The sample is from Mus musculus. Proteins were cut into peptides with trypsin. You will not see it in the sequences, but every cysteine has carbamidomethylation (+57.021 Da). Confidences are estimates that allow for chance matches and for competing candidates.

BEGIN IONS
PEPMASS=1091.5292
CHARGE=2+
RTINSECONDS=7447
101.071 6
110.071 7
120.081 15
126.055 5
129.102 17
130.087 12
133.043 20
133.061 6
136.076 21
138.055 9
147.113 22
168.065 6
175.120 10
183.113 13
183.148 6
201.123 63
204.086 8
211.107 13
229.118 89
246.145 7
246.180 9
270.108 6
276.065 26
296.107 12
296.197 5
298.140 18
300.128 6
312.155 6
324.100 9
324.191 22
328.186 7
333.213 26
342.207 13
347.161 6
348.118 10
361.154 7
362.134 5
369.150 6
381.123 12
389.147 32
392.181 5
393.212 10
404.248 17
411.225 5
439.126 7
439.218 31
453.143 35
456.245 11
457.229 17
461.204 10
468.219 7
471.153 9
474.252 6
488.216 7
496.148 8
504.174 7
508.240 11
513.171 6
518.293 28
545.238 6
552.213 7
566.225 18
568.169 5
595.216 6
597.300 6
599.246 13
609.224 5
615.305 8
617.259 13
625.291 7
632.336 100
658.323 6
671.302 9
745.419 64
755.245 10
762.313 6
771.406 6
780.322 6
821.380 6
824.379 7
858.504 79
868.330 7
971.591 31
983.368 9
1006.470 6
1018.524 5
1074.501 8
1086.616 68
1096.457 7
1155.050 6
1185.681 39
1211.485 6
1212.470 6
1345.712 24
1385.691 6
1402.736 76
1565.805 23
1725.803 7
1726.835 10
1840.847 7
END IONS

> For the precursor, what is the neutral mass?
Computed: 2181.044 Da. Method: (m/z − 1.00728) × 2.

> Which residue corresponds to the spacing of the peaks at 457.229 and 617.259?
Here the gap is 160.030, a match for cysteine (C) with carbamidomethylation with its residue mass of 160.031.

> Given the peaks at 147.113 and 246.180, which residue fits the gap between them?
The spacing of 99.067 matches valine (V), whose residue mass is 99.068.

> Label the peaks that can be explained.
{"y1": 147.11, "y2": 246.18, "y3": 333.21, "y4": 404.25, "y5": 518.29, "y6": 632.34, "y7": 745.42, "y8": 858.50, "y9": 971.59, "y10": 1086.62, "y11": 1185.68, "y12": 1345.71, "y13": 1402.74, "y14": 1565.81, "y16": 1840.85, "b2": 229.12, "b4": 457.23, "b5": 617.26, "b6": 780.32, "y1-H2O": 129.10, "y1-NH3": 130.09, "y6-NH3": 615.31, "b2-H2O": 211.11, "b3-H2O": 324.19, "b4-H2O": 439.22, "b5-H2O": 599.25, "b6-H2O": 762.31, "a2": 201.12, "int DC": 276.07, "int CY-CO": 296.11, "int NNA": 300.13, "int CY": 324.10, "int VLD": 328.19, "int CYG": 381.12, "int LDC": 389.15, "int DCY": 439.13, "int VLDC": 488.22, "int DCYG": 496.15, "int LDCY": 552.21, "immonium C(cam)": 133.04, "immonium Y": 136.08}

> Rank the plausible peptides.
  EVLDCYGCVDILINNASVK	high

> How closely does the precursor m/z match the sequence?
Using the theoretical m/z of 1091.5296, one obtains an error of -0.3 ppm.

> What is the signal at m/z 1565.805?
The ion y14 gives the peak at m/z 1565.805; it corresponds to the last 14 residues (YGCVDILINNASVK), charge 1+.